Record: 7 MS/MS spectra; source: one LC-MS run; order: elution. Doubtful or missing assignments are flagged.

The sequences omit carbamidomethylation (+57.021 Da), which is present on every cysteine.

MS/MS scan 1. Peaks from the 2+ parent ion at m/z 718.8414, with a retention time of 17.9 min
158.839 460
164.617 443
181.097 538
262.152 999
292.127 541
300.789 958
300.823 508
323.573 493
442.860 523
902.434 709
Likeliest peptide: YQDKDGKNPESR
Chance of being right: 65%
Alternative assignments: another sequence or form [35%]
Labelled peaks:
262.152,y2
292.127,b2
902.434,y8

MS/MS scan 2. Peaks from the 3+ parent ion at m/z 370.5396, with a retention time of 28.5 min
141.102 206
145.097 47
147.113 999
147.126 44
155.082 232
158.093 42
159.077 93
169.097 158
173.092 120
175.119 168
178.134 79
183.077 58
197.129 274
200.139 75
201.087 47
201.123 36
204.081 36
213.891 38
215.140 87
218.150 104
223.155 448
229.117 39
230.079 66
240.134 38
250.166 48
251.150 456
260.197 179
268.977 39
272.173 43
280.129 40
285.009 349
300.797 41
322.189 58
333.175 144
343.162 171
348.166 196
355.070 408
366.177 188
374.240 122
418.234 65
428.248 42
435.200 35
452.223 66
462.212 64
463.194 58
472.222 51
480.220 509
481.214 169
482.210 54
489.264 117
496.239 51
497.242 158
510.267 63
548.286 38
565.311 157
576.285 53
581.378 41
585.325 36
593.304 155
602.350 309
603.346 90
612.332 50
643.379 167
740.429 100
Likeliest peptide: no confident match

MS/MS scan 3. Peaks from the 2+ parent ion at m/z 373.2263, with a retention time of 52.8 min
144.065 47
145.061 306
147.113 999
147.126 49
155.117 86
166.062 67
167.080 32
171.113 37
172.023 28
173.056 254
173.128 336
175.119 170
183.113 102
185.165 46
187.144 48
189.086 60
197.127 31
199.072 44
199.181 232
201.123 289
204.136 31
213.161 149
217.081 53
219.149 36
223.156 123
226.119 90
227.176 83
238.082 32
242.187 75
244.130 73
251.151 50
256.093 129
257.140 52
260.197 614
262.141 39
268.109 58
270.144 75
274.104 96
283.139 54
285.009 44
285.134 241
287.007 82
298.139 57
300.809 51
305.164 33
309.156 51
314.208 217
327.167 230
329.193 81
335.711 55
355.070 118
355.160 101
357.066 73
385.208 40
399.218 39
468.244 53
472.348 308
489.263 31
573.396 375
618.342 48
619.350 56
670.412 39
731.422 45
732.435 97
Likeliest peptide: not identified

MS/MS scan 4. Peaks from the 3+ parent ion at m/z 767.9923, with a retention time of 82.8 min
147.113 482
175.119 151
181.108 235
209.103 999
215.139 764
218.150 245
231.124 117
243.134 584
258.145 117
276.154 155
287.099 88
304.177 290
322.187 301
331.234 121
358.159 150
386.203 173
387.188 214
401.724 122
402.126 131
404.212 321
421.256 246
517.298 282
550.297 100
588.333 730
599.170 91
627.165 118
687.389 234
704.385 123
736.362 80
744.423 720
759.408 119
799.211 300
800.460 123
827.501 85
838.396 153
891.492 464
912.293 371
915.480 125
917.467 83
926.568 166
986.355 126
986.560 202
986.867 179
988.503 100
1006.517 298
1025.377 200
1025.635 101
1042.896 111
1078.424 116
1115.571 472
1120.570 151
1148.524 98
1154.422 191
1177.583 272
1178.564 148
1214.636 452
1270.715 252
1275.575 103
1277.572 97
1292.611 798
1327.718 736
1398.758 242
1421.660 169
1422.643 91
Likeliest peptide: no peptide assigned
A peptide near this m/z would explain some peaks: IEDGNDFGVAIQEK [z=2] - y1 147.113, b2 243.134, y2 276.154, b3 358.159, y3 404.212, y4 517.298, y5 588.333, y7 744.423, y8 891.492, y9 1006.517, y10 1120.570, y11 1177.583, y12 1292.611, y13 1421.660

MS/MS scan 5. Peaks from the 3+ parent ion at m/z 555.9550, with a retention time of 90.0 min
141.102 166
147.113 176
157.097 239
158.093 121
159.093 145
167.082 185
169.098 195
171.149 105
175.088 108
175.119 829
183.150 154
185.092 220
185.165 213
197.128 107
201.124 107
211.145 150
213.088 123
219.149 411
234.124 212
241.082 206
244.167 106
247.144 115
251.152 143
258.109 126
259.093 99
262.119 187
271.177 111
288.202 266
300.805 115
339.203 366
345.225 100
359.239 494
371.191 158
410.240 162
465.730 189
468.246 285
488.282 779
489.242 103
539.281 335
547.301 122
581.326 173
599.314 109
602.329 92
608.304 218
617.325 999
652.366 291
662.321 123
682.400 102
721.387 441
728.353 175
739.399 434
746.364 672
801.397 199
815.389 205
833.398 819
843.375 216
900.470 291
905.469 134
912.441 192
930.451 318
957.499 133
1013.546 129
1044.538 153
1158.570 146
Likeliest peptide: VFNFNSSSTSHLGLR
Chance of being right: 75%
Alternative assignments: another sequence or form [25%]
Labelled peaks:
158.093,y1-17
175.119,y1
219.149,a2
247.144,b2
271.177,y2-17
288.202,y2
345.225,y3
682.400,y6
746.364,b14^2+
957.499,y9
1044.538,y10
1158.570,y11
Likely interfering peptide: APLQELSPSEEEALR [z=3] - b2 169.098, y3 359.239, b4 410.240, y4 488.282, b5 539.281, y5 617.325, b6 652.366, b7 739.399, y7 833.398, y8 930.451

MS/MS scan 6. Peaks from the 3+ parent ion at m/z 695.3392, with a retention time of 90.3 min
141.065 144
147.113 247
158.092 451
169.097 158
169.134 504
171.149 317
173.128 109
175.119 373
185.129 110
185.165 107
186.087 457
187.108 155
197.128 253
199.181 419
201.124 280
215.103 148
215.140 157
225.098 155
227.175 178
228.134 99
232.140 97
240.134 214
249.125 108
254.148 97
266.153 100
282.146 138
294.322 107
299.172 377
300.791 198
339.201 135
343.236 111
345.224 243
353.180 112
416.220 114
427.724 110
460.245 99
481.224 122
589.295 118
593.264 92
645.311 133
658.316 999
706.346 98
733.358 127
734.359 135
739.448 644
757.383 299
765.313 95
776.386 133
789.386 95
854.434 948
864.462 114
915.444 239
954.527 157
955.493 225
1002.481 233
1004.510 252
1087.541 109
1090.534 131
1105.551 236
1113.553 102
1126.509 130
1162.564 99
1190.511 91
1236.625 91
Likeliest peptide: unknown

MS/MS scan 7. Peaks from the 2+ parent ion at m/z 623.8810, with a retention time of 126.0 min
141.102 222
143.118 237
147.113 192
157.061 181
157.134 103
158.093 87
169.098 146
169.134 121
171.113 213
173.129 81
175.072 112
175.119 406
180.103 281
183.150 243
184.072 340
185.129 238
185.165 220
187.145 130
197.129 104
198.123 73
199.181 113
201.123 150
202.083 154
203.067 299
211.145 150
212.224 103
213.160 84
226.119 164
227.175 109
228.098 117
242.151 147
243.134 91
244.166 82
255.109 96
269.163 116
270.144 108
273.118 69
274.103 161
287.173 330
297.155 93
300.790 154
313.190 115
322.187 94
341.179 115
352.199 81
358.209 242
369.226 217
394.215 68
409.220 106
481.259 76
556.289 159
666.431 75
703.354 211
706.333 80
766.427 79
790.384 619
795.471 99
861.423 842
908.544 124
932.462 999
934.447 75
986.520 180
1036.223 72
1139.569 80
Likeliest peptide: LPQLEALLPPR
Chance of being right: 85%
Alternative assignments: another sequence or form [15%]
Error: +2.4 ppm | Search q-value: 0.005
Labelled peaks:
158.093,y1-17
175.119,y1
183.150,a2
211.145,b2
352.199,y3-17
369.226,y3
666.431,y6
795.471,y7
908.544,y8

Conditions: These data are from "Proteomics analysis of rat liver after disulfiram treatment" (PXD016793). The sample comes from Rattus norvegicus. Sample conditions: strain: Sprague-Dawley; material: liver; treatment: disulfiram; dose: 100 mg/kg body weight; medium: standard diet; time: 12 weeks. The proteins were cleaved with trypsin. Recorded with HCD fragmentation (instrument: Q Exactive).